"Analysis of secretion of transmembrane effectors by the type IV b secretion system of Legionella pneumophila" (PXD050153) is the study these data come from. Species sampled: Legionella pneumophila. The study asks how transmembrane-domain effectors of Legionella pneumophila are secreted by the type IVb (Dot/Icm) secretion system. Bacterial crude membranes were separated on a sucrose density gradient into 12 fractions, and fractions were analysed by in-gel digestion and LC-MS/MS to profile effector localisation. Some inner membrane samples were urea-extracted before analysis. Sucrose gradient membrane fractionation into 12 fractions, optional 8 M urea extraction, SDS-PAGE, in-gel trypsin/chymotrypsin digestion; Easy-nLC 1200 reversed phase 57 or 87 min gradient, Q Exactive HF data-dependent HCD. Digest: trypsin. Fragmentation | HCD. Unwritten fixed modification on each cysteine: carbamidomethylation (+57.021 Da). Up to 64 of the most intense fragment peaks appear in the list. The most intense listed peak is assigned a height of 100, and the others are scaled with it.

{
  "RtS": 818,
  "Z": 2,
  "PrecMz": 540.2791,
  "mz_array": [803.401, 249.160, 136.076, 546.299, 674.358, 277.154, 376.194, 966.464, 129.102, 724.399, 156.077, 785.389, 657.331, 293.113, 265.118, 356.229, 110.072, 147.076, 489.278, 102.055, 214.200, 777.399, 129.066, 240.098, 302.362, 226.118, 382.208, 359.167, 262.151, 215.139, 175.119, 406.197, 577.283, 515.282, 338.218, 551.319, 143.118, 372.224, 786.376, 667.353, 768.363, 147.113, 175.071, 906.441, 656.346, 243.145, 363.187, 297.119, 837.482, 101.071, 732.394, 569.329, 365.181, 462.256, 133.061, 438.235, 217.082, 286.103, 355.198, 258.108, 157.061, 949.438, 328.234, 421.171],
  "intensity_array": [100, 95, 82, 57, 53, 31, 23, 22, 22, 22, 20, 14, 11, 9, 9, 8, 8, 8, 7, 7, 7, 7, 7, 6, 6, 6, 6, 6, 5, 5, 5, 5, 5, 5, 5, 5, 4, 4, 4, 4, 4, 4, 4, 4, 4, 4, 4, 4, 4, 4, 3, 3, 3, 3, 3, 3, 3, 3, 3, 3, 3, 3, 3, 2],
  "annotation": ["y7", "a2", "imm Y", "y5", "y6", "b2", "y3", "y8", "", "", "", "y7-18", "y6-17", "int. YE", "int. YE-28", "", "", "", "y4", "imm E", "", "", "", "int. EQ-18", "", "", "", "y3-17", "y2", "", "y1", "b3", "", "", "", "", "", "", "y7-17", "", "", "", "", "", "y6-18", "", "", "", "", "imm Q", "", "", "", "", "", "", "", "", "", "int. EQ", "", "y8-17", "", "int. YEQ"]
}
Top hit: LYEQGINSR (99%)
Mods: none
Monoisotopic mass: 1078.5407 Da
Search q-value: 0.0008